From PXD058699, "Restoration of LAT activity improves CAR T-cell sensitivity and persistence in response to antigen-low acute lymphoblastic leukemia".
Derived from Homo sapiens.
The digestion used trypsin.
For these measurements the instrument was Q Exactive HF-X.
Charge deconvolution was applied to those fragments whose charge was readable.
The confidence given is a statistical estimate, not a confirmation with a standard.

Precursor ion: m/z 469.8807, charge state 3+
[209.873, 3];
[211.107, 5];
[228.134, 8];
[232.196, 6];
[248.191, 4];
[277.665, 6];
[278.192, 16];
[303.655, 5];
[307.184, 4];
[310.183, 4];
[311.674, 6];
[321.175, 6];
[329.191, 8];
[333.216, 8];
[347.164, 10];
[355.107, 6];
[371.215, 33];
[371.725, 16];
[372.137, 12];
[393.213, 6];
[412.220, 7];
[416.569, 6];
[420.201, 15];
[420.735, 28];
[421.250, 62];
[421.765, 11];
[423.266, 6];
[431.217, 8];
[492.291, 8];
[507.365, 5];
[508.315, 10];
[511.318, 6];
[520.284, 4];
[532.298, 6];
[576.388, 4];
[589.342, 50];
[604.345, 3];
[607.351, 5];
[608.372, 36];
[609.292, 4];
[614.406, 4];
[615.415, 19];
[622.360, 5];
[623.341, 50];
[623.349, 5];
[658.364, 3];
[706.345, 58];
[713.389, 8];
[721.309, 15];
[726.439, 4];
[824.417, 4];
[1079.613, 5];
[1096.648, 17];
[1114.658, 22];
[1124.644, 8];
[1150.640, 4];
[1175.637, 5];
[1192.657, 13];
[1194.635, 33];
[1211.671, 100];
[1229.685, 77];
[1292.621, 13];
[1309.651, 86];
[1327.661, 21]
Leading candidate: DNR(+6)R(+6)S(ph)PS(ph)LER(+6) (firm, 99%)
Modifications: a heavy SILAC label on R3, a heavy SILAC label on R4, phosphorylation on S5, phosphorylation on S7 and a heavy SILAC label on R10 | Formula: C30[13C]18H86N20O24P2 | Theoretical neutral mass: 1406.6203 Da | Error: -0.0 ppm | Species: Homo sapiens | Residues the ladder does not order: N2-R4, P6-S7, E9-R10
Matched peaks: 310.183 [y2] | 423.266 [y3] | 1292.621 [y9] | 277.665 [b4 2+] | 721.309 [b5] | 492.291 [y4-H3PO4] | 589.342 [y5-H3PO4] | 1194.635 [y9-H3PO4] | 623.341 [b5-H3PO4]